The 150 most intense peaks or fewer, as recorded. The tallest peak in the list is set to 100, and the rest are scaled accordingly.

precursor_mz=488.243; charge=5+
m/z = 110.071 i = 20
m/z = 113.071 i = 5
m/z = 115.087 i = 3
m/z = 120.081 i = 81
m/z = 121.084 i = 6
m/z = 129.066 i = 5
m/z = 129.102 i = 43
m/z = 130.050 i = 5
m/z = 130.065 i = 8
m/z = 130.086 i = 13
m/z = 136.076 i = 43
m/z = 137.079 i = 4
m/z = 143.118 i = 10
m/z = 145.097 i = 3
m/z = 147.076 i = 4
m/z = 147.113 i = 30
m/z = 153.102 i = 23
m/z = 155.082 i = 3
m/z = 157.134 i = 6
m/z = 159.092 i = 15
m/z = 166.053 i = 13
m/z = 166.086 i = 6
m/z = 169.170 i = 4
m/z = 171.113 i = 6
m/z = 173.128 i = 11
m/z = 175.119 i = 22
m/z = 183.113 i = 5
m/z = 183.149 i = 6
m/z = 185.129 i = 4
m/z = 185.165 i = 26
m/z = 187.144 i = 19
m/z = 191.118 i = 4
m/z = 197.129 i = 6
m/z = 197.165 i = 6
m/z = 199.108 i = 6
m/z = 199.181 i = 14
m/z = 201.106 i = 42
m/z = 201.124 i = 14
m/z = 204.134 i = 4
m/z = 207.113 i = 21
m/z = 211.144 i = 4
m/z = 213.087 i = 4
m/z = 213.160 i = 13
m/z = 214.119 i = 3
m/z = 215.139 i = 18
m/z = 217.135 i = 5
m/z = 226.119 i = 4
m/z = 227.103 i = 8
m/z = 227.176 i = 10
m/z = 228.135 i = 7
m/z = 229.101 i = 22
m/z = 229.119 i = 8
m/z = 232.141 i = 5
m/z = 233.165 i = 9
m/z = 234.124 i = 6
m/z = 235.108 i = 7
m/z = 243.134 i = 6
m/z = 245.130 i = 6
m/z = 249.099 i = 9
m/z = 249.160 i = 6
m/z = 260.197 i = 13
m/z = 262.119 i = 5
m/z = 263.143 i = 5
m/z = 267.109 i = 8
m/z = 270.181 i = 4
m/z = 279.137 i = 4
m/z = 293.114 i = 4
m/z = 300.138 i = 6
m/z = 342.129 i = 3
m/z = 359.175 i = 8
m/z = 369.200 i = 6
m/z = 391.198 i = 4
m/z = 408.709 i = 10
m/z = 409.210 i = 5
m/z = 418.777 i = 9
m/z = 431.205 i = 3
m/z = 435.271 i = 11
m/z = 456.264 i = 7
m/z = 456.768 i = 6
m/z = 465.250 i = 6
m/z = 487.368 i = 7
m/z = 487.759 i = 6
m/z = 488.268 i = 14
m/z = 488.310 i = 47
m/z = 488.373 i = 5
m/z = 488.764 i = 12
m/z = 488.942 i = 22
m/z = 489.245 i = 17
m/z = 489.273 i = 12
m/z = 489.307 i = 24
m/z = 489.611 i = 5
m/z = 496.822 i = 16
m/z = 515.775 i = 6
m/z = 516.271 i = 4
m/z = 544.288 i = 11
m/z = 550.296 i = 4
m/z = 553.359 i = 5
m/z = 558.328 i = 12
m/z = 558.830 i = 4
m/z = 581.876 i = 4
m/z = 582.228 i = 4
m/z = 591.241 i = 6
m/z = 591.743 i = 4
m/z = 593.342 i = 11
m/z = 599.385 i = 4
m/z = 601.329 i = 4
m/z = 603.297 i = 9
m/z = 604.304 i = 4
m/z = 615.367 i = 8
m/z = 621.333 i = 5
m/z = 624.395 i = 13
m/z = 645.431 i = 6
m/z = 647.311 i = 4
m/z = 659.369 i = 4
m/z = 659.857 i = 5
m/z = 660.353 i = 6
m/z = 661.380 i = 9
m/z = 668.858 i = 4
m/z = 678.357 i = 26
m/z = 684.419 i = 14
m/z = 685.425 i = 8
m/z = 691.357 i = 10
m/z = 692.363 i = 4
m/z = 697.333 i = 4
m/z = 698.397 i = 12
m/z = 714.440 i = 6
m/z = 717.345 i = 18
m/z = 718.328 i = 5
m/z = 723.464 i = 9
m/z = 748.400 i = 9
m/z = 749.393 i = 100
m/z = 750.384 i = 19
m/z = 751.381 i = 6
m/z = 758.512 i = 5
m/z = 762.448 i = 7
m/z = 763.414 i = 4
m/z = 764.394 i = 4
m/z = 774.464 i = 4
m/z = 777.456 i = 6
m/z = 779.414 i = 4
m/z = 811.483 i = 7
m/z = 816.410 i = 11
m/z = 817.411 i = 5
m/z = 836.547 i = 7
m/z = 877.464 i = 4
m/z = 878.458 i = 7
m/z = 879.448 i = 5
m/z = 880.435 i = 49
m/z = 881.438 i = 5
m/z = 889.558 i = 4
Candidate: EHYSEDKYEILTLVNSFHGR [99%]
Modified residues: none
Chemical formula: C109H161N29O35
Calculated mass: 2436.1710 Da
Precursor neutral mass: 2436.179 Da
Annotated peaks: [(110.071, "immonium H"), (120.081, "immonium F"), (121.084, "immonium F isotope"), (136.076, "immonium Y"), (137.079, "immonium Y isotope"), (175.119, "y1"), (232.141, "y2"), (249.099, "b2-H2O"), (267.109, "b2"), (359.175, "y6++"), (369.200, "y3"), (408.709, "y7++"), (409.210, "y7++ isotope"), (465.250, "y8++"), (515.775, "y9++"), (591.241, "b9++"), (591.743, "b9++ isotope"), (603.297, "y5"), (604.304, "y5 isotope"), (717.345, "y6"), (816.410, "y7"), (817.411, "y7 isotope")]

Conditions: The sample was digested using trypsin. The mass spectrometer used was Orbitrap Exploris 480, with HCD as the fragmentation method.